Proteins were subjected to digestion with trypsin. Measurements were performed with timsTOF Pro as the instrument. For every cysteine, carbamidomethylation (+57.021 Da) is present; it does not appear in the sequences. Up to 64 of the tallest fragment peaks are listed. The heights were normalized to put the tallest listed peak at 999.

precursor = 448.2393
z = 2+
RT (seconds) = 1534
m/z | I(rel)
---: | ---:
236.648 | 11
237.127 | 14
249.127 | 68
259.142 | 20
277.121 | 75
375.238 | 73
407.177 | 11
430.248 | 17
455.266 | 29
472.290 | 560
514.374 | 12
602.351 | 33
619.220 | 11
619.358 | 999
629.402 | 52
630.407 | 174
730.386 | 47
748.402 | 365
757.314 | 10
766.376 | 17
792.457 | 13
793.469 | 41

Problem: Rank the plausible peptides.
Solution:
1. FEFPVTR 0.99

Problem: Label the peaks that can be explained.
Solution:
- 236.648: y4++
- 249.127: a2
- 259.142: y2-NH3
- 277.121: b2
- 375.238: y3
- 455.266: y4-NH3
- 472.290: y4
- 619.358: y5
- 730.386: y6-H2O
- 748.402: y6